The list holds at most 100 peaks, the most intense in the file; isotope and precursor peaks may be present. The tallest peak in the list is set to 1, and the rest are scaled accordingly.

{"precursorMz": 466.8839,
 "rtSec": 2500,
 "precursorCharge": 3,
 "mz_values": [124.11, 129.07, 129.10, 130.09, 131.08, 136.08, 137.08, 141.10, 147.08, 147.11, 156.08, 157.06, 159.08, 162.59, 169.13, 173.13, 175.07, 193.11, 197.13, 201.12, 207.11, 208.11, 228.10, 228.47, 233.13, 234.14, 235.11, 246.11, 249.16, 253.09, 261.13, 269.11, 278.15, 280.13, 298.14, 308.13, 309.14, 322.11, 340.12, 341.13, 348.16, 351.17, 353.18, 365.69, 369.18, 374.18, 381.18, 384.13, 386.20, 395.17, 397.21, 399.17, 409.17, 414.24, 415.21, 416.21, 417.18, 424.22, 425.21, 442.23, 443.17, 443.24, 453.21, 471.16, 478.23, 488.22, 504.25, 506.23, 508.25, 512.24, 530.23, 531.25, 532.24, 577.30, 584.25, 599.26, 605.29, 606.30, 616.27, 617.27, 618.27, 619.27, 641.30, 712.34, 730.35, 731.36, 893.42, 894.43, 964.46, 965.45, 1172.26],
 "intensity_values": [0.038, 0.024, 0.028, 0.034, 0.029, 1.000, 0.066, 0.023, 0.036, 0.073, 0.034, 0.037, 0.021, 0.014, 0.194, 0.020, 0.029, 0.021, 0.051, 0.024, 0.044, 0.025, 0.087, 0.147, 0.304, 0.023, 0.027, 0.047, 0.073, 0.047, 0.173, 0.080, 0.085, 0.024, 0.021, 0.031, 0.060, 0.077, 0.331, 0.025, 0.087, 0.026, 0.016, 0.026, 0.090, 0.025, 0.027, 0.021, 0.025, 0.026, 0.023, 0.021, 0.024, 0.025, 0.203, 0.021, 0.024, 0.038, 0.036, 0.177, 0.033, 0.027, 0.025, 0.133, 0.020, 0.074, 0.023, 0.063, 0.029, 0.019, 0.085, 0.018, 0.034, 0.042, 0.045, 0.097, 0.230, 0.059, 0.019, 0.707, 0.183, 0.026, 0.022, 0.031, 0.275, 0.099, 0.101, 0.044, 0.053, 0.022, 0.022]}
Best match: M[Oxidation]LSSAYISDHMK [99%]
PTMs: oxidation on M1
Precursor mass error: -1.5 ppm
Matched intensity: 80%
Cleavages seen: 10 of 11
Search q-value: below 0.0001
Measured neutral mass: 1397.630 Da
Ions assigned:
147.11  y1
278.15  y2
415.21  y3
208.11  y3++
530.23  y4
617.27  y5
309.14  y5++
730.35  y6
365.69  y6++
893.42  y7
964.46  y8
351.17  y9+++
261.13  b2
348.16  b3
506.23  b5
129.10  y1-H2O
130.09  y1-NH3
599.26  y5-H2O
712.34  y6-H2O
197.13  b2-CH4SO
417.18  b4-H2O
442.23  b5-CH4SO
488.22  b5-H2O
605.29  b6-CH4SO
233.13  a2
478.23  a5
131.08  SA-CO internal
147.08  SS-CO internal
157.06  SS-H2O internal
159.08  SA internal
173.13  LS-CO internal
175.07  SS internal
201.12  LS internal
207.11  AY-CO internal
228.10  SSA-H2O internal
235.11  AY internal
246.11  SSA internal
253.09  DH internal
269.11  HM internal
340.12  SDH internal
409.17  SSAY internal
453.21  ISDH internal
471.16  SDHM internal
136.08  Y immonium
137.08  Y immonium 13C
234.14  a2 13C
341.13  SDH internal 13C
606.30  b6-CH4SO 13C
618.27  y5 13C
619.27  y5 13C2
731.36  y6 13C
894.43  y7 13C
965.45  y8 13C

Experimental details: In terms of species, the sample is from Homo sapiens. Peptides were generated by digestion with trypsin. Setup: Orbitrap Exploris 480, HCD.